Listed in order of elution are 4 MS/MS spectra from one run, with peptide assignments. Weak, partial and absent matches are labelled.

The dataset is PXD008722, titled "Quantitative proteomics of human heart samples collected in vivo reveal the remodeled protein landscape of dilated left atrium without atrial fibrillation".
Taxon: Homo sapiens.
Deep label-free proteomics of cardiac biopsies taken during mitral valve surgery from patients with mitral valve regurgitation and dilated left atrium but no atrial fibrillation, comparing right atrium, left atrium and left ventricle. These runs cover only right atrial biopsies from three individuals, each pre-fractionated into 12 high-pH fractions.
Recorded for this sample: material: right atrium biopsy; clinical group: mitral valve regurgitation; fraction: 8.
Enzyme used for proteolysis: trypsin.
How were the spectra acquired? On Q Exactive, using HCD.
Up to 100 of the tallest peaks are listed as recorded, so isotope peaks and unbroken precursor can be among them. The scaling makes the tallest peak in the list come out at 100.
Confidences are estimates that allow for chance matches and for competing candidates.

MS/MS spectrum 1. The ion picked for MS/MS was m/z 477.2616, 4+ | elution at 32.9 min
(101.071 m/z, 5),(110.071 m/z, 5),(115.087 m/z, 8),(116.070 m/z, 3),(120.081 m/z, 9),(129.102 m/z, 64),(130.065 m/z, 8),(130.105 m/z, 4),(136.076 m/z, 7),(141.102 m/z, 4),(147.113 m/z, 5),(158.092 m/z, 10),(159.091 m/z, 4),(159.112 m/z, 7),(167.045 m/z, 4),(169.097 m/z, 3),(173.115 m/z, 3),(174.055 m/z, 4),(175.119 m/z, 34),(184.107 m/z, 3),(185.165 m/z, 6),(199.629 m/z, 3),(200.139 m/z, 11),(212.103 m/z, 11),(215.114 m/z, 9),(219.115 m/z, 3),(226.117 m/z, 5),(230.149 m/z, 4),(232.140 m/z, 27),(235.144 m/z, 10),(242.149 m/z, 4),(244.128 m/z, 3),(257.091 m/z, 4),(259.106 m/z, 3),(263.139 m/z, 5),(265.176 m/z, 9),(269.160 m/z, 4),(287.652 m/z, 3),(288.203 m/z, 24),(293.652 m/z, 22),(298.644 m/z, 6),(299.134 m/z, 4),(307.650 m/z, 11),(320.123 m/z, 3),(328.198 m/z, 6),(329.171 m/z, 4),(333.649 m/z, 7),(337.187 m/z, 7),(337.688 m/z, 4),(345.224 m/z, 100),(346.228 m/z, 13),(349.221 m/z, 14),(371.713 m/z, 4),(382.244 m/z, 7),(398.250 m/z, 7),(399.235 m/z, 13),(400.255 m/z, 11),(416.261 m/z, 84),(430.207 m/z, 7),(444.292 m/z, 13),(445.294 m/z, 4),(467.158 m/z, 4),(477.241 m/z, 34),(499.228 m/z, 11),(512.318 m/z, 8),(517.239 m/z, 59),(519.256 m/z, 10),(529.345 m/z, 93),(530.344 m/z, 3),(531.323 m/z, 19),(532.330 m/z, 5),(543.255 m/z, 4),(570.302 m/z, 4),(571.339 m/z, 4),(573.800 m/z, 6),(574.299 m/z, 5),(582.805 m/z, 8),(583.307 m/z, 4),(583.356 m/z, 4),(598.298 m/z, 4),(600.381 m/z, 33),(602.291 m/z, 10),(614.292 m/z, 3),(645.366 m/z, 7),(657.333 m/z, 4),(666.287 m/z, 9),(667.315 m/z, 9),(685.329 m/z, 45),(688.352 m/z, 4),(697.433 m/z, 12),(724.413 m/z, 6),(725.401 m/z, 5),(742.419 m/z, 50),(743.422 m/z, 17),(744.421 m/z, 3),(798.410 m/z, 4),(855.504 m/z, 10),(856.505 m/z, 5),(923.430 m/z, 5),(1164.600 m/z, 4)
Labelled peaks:
| m/z | ion |
|---|---|
| 175.12 | y1 +R |
| 232.14 | y2 +G |
| 345.22 | y3 +L |
| 173.12 | y3^2+ |
| 444.29 | y4 +V |
| 531.32 | y5 +S |
| 645.37 | y6 +N |
| 742.42 | y7 +P |
| 371.71 | y7^2+ |
| 855.50 | y8 +L |
| 571.34 | y11^2+ +GTK |
| 200.14 | b2 +AK |
| 519.26 | b4 +TW(+31.99) |
| 666.29 | b5 +M(+15.99) |
| 333.65 | b5^2+ |
| 923.43 | b8 +VGT |
| 1164.60 | b10 +KL |
| 582.81 | b10^2+ |
| 688.35 | b12^2+ +PN |
| 158.09 | y1-NH3 |
| 215.11 | y2-NH3 |
| 328.20 | y3-NH3 |
| 724.41 | y7-H2O |
| 602.29 | b5-CH4SO |
| 573.80 | b10-H2O^2+ |
| 299.13 | internal PNS |
| 400.26 | internal GTKL |
| 467.16 | internal TW(+31.99)M(+15.99) |
| 159.09 | immonium W |
| 346.23 | y3 isotope |
| 445.29 | y4 isotope |
| 532.33 | y5 isotope |
| 574.30 | b10-H2O^2+ isotope |
| 583.31 | b10^2+ isotope |
| 743.42 | y7 isotope |
| 744.42 | y7 2nd isotope |
| 856.51 | y8 isotope |
What it could be:
- AKTW(+31.99)M(+15.99)VGTKLPNSVLGR | fairly confident
Chemical formula: C83H140N24O25S
Monoisotopic mass: 1905.0142 Da
Explained intensity: 37%

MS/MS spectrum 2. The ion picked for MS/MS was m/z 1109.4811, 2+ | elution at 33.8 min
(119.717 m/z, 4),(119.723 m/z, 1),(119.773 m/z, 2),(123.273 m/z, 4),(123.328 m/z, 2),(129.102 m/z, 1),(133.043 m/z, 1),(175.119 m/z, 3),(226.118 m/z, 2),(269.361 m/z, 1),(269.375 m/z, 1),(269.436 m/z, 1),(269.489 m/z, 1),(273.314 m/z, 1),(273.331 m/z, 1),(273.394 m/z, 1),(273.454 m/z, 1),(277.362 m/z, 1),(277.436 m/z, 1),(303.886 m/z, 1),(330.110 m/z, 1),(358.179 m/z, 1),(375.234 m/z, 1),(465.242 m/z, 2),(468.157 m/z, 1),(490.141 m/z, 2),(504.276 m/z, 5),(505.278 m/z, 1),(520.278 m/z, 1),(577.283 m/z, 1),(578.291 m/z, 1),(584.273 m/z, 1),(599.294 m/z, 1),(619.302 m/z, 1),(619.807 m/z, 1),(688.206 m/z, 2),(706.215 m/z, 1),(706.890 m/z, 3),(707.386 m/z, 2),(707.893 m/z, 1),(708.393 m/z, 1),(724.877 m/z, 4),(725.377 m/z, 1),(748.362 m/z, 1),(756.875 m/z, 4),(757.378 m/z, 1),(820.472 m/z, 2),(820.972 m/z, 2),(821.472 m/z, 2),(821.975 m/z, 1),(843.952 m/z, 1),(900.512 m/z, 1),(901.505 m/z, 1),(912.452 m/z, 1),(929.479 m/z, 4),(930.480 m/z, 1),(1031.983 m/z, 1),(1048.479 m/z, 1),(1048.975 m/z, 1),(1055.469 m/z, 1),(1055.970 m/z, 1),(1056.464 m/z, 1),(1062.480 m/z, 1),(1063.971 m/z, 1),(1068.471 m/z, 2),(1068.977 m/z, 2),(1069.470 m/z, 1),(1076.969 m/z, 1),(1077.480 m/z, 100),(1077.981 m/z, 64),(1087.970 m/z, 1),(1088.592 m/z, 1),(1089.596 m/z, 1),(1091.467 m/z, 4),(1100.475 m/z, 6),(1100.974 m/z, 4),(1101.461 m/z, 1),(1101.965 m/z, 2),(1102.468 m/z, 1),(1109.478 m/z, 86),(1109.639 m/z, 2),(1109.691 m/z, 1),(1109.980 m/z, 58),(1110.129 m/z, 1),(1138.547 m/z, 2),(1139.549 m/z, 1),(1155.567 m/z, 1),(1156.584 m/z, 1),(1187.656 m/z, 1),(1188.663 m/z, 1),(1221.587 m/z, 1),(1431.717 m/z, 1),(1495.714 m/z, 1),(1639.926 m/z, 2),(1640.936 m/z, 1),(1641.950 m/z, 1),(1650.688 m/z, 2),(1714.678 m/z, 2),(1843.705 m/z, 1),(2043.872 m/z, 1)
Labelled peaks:
| m/z | ion |
|---|---|
| 175.12 | y1 +R |
| 375.23 | y3 +TV |
| 504.28 | y4 +E |
| 619.30 | y5 +D |
| 929.48 | y8 +PGR |
| 1155.57 | y10 +PE |
| 756.88 | y13^2+ +PIM(+15.99) |
| 330.11 | b3 +C(+39.99)SV |
| 490.14 | b4 +C(+57.02) |
| 706.22 | b6 +SE |
| 1714.68 | b15 |
| 912.45 | y8-NH3 |
| 1138.55 | y10-NH3 |
| 1495.71 | y13-NH3 |
| 724.88 | y13-CH4SO^2+ |
| 748.36 | y13-NH3^2+ |
| 688.21 | b6-H2O |
| 1650.69 | b15-CH4SO |
| 1077.48 | p-CH4SO^2+ |
| 1100.48 | p-H2O^2+ |
| 1109.48 | p^2+ |
| 133.04 | immonium C(cam) |
| 505.28 | y4 isotope |
| 725.38 | y13-CH4SO^2+ isotope |
| 757.38 | y13^2+ isotope |
| 930.48 | y8 isotope |
| 1077.98 | p-CH4SO^2+ isotope |
| 1100.97 | p-H2O^2+ isotope |
| 1109.98 | p^2+ isotope |
| 1139.55 | y10-NH3 isotope |
What it could be:
- C(+39.99)SVC(+57.02)SEPIM(+15.99)PEPGRDETVR | doubtful

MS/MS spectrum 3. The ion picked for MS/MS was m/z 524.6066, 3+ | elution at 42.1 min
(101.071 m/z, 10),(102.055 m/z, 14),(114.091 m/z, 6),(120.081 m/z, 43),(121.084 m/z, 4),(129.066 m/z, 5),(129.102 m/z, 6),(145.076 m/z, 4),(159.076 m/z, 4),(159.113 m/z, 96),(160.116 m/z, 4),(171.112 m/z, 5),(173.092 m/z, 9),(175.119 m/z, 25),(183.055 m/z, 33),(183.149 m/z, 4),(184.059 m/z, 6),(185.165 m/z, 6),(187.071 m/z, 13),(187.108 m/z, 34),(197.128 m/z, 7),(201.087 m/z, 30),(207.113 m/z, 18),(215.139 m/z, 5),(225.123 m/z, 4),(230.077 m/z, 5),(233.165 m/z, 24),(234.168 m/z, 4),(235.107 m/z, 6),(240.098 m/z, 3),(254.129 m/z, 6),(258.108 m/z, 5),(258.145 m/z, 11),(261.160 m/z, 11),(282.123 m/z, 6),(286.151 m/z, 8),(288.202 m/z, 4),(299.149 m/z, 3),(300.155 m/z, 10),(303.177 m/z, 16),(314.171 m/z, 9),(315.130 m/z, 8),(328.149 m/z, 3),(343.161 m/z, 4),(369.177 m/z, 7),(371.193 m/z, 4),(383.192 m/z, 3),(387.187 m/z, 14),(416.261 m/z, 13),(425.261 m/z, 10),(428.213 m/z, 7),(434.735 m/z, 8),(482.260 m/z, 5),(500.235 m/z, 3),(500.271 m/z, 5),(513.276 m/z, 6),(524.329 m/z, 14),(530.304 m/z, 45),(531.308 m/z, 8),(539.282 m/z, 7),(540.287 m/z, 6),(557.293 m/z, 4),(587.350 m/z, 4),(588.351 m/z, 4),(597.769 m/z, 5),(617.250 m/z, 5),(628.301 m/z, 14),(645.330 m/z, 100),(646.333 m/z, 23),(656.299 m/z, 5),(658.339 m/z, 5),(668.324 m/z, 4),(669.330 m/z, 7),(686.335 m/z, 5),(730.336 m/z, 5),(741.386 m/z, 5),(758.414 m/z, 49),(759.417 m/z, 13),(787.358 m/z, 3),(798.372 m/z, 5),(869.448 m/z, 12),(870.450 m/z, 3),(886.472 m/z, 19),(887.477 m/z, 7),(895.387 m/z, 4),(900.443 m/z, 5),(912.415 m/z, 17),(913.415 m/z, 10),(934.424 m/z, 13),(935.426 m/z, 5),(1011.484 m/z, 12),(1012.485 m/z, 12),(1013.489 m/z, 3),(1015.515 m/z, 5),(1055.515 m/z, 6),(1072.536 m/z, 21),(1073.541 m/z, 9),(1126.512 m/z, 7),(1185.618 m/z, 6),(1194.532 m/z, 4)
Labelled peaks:
| m/z | ion |
|---|---|
| 175.12 | y1 +R |
| 303.18 | y2 +Q |
| 416.26 | y3 +L |
| 530.30 | y4 +N |
| 645.33 | y5 +D |
| 758.41 | y6 +I |
| 886.47 | y7 +Q |
| 1015.52 | y8 +E |
| 1072.54 | y9 +G |
| 1185.62 | y10 +L |
| 187.11 | b2 +SV |
| 258.15 | b3 +A |
| 387.19 | b4 +E |
| 500.27 | b5 +L |
| 557.29 | b6 +G |
| 686.34 | b7 +E |
| 286.15 | y2-NH3 |
| 513.28 | y4-NH3 |
| 628.30 | y5-NH3 |
| 741.39 | y6-NH3 |
| 869.45 | y7-NH3 |
| 434.74 | y7-H2O^2+ |
| 1055.52 | y9-NH3 |
| 369.18 | b4-H2O |
| 482.26 | b5-H2O |
| 539.28 | b6-H2O |
| 668.32 | b7-H2O |
| 159.11 | a2 |
| 658.34 | a7 |
| 159.08 | internal GE-CO |
| 171.11 | internal VA |
| 173.09 | internal AE-CO |
| 187.07 | internal GE |
| 201.09 | internal AE |
| 230.08 | internal DN |
| 240.10 | internal EQ-H2O |
| 258.11 | internal EQ |
| 300.16 | internal VAE |
| 314.17 | internal AEL |
| 315.13 | internal GEQ |
| 343.16 | internal IDN |
| 371.19 | internal EQI |
| 428.21 | internal LGEQ |
| 101.07 | immonium Q |
| 102.06 | immonium E |
| 160.12 | a2 isotope |
| 531.31 | y4 isotope |
| 646.33 | y5 isotope |
| 759.42 | y6 isotope |
| 870.45 | y7-NH3 isotope |
| 887.48 | y7 isotope |
| 1073.54 | y9 isotope |
What it could be:
- SVAELGEQIDNLQR | confident
Chemical formula: C65H110N20O25
Monoisotopic mass: 1570.7951 Da
Explained intensity: 66%
Cleavage: one end was not made by the enzyme

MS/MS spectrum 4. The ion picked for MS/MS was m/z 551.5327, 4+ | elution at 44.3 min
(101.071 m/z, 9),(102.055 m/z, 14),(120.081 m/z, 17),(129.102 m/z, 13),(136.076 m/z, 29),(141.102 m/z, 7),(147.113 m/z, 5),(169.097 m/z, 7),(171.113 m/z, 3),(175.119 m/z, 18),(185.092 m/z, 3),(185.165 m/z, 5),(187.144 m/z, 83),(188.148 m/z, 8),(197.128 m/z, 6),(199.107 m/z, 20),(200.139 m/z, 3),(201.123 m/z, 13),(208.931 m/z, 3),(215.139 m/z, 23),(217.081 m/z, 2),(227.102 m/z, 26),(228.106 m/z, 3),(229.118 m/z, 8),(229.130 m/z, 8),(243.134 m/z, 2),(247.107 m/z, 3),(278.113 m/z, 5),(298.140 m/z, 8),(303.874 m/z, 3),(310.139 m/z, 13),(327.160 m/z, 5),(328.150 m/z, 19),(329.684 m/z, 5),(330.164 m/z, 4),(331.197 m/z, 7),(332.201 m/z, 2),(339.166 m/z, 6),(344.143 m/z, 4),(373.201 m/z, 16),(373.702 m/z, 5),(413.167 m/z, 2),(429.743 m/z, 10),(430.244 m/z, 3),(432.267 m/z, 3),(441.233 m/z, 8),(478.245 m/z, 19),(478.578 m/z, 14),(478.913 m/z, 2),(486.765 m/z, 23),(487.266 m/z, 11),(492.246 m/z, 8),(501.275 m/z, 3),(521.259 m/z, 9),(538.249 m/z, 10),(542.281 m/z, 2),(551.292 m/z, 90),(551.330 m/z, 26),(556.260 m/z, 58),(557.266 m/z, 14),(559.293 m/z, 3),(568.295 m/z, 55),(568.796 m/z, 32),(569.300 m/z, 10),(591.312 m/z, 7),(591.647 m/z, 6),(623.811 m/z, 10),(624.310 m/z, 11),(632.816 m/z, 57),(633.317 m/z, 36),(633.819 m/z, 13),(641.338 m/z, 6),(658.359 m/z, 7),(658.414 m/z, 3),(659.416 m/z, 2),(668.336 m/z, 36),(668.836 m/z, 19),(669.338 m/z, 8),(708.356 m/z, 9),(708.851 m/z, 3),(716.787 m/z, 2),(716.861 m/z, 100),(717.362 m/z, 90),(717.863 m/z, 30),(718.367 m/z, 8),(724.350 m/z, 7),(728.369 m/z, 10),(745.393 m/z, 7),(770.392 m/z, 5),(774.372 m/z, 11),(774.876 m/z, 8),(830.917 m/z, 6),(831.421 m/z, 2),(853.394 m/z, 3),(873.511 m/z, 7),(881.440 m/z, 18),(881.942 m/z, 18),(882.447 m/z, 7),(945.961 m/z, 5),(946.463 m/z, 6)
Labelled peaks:
| m/z | ion |
|---|---|
| 175.12 | y1 +R |
| 432.27 | y3 +TR |
| 658.36 | y5 +PE |
| 329.68 | y5^2+ |
| 745.39 | y6 +S |
| 373.20 | y6^2+ |
| 429.74 | y7^2+ +I |
| 486.77 | y8^2+ +N |
| 568.30 | y9^2+ +Y |
| 632.82 | y10^2+ +E |
| 668.34 | y11^2+ +A |
| 716.86 | y12^2+ +P |
| 478.25 | y12^3+ |
| 774.37 | y13^2+ +D |
| 830.92 | y14^2+ +L |
| 881.44 | y15^2+ +T |
| 945.96 | y16^2+ +E |
| 215.14 | b2 +TL |
| 441.23 | b4 +PE |
| 542.28 | b5 +T |
| 770.39 | b7 +LD |
| 641.34 | y5-NH3 |
| 728.37 | y6-NH3 |
| 559.29 | y9-H2O^2+ |
| 623.81 | y10-H2O^2+ |
| 197.13 | b2-H2O |
| 187.14 | a2 |
| 141.10 | internal PA-CO |
| 169.10 | internal PA |
| 185.09 | internal SP |
| 199.11 | internal PE-CO |
| 201.12 | internal IS |
| 227.10 | internal PE |
| 229.12 | internal LD |
| 278.11 | internal YN |
| 298.14 | internal PAE |
| 310.14 | internal PET-H2O |
| 328.15 | internal PET |
| 330.16 | internal TLD |
| 413.17 | internal DPAE |
| 556.26 | internal PETLD |
| 102.06 | immonium E |
| 136.08 | immonium Y |
| 188.15 | a2 isotope |
| 228.11 | internal PE isotope |
| 373.70 | y6^2+ isotope |
| 430.24 | y7^2+ isotope |
| 478.58 | y12^3+ isotope |
| 478.91 | y12^3+ 2nd isotope |
| 487.27 | y8^2+ isotope |
| 557.27 | internal PETLD isotope |
| 568.80 | y9^2+ isotope |
| 569.30 | y9^2+ 2nd isotope |
| 624.31 | y10-H2O^2+ isotope |
| 633.32 | y10^2+ isotope |
| 633.82 | y10^2+ 2nd isotope |
| 668.84 | y11^2+ isotope |
| 669.34 | y11^2+ 2nd isotope |
| 717.36 | y12^2+ isotope |
| 717.86 | y12^2+ 2nd isotope |
| 718.37 | y12^2+ 3rd isotope |
| 774.88 | y13^2+ isotope |
| 831.42 | y14^2+ isotope |
| 881.94 | y15^2+ isotope |
| 882.45 | y15^2+ 2nd isotope |
| 946.46 | y16^2+ isotope |
What it could be:
- TLPETLDPAEYNISPETRR via the M+1 peak | confident
Chemical formula: C95H152N26O34
Monoisotopic mass: 2201.0964 Da
Explained intensity: 79%